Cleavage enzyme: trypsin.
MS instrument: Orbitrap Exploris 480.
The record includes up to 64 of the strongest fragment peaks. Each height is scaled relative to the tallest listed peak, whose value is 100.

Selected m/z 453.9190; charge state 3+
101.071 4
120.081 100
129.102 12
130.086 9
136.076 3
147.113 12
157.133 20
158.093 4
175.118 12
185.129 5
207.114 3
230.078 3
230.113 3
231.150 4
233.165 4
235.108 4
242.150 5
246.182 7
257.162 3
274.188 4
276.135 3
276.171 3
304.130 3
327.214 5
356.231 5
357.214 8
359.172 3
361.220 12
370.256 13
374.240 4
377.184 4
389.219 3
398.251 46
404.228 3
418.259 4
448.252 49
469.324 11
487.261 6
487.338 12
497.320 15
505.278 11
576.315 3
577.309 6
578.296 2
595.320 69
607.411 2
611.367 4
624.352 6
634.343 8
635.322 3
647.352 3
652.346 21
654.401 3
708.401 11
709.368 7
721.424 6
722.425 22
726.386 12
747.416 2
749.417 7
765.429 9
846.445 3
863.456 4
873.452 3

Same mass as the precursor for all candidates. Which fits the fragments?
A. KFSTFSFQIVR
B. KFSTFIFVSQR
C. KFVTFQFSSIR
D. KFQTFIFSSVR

The answer is D, KFQTFIFSSVR.

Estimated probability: 0.99
Identified fragments:
- 120.081: imm F
- 595.320: y5+
- 448.252: y4+
- 652.346: b5+
- 361.220: y3+
- 175.118: y1+
- 708.401: y6+
- 505.278: b4+
- 765.429: b6+
- 577.309: y5-H2O+
- 624.352: a5+
- 235.108: internal FS
- 101.071: imm Q
- 377.184: internal FQT
- 158.093: y1-NH3+
- 274.188: y2+
- 635.322: b5-NH3+
- 359.172: internal FQT-H2O
- 257.162: y2-NH3+
- 276.171: b2+
- 207.114: internal FS-CO
- 276.135: internal FQ
- 230.113: internal QT
- 404.228: b3+
- 747.416: b6-H2O+
- 578.296: y5-NH3+
Apparently also in the isolation window: RGLAVNDFLQVK [z=3] - y1+ 147.113, y2+ 246.182, b3+ 327.214, y3+ 374.240, b4+ 398.251, b5+ 497.320, b6+ 611.367, b7+ 726.386, y6+ 749.417, y7+ 863.456, b8+ 873.452